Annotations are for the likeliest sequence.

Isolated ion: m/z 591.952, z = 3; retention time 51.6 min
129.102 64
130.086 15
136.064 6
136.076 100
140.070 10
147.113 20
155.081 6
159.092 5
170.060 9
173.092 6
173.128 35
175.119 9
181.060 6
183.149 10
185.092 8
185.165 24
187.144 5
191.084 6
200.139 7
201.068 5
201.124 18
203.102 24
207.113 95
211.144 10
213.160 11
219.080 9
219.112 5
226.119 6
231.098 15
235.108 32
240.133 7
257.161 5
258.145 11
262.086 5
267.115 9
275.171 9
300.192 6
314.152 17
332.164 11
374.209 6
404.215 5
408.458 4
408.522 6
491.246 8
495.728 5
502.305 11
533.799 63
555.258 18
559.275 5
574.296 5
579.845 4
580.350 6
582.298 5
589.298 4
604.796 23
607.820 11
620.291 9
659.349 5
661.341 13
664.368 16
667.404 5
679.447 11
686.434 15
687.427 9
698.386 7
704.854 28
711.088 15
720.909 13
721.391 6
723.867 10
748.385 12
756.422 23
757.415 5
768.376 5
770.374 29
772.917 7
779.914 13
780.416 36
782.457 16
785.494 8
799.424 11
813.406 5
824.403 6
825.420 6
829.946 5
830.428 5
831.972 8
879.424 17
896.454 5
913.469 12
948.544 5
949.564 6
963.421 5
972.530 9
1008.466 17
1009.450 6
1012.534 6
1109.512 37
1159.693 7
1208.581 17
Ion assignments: y1 = 147.11, y2 = 275.17, y3 = 404.22, y4 = 491.25, y5 = 620.29, y6 = 748.39, y7 = 879.42, y8 = 1008.47, y9 = 1109.51, y9++ = 555.26, y10 = 1208.58, y10++ = 604.80, y11++ = 661.34, y12++ = 704.85, y13++ = 770.37, b2 = 235.11, y1-H2O = 129.10, y1-NH3 = 130.09, y2-H2O = 257.16, y2-NH3 = 258.15, y8-H2O++ = 495.73, a2 = 207.11, internal SIV = 300.19, internal MSI-H2O = 314.15, internal MSI = 332.16, Imm-Y = 136.08
Top candidate: AYMSIVTEMKESEQK (confidence 99%)
Calculated monoisotopic mass: 1772.8325 Da
Explained intensity: 46%
Protein: NFX1-type zinc finger-containing protein 1 (Znfx1, Q8R151)
Protein positions: 707-721
Precursor neutral mass: 1772.834 Da

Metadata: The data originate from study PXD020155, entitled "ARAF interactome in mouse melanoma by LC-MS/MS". The sample was prepared from Mus musculus. Experimental condition: strain: NRAS-mutated mouse melanoma cells; material: cultured melanoma cells; medium: HAM F-12 with 10% fetal bovine serum; extract: anti-ARAF immunoprecipitation, on-bead tryptic digest. Proteins were proteolysed with trypsin. Setup: Q Exactive HF-X, HCD.